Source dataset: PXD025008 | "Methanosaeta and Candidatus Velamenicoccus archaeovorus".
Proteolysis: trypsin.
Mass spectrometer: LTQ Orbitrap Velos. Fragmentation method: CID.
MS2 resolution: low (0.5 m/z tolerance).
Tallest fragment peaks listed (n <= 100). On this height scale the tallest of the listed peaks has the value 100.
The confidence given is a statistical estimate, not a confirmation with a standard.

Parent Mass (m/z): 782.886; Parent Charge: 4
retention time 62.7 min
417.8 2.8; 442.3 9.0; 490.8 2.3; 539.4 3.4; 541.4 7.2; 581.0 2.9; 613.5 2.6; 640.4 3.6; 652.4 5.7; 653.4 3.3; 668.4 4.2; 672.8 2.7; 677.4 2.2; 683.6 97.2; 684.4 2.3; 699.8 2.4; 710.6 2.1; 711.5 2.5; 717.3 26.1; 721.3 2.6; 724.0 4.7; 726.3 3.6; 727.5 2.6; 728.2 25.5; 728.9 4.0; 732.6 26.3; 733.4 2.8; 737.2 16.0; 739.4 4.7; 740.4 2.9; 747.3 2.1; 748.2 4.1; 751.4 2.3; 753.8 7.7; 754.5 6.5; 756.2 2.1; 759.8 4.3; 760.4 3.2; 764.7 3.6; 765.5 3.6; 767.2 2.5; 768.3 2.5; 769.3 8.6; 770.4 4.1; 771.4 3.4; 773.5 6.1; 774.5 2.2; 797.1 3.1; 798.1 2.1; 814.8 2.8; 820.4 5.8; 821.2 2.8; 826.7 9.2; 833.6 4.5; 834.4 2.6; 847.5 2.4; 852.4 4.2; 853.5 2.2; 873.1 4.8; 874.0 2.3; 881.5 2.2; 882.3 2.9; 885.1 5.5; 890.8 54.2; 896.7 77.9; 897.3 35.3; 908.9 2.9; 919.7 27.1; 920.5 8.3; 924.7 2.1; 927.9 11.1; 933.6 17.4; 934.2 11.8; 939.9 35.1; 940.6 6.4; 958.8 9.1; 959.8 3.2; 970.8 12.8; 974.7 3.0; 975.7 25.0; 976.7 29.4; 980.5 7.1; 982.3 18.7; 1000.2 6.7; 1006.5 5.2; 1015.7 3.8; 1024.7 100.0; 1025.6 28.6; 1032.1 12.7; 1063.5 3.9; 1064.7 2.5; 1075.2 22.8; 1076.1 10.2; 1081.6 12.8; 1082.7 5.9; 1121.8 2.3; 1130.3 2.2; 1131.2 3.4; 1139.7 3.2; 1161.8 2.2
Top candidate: IAQEPISLQTPIGDEGDTHFGDFIEDKR
Reliability: 99%
Elemental formula: C137H210N36O48
Matched intensity: 55%
Bond coverage: 13 of 27
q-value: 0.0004
Measured neutral mass: 3127.515 Da
Peaks accounted for:
ion	m/z
y15++	890.8
y16++	919.7
y18++	1024.7
y18+++	683.6
y19++	1075.2
y19+++	717.3
y22+++	826.7
y24+++	896.7
y25+++	939.9
y26+++	982.3
b4	442.3
b5	539.4
b6	652.4
b7	739.4
b8	852.4
b9	980.5
b10	1081.6
b14++	732.6
b18++	933.6
b7 M+1	740.4
b8 M+1	853.5
b10 M+1	1082.7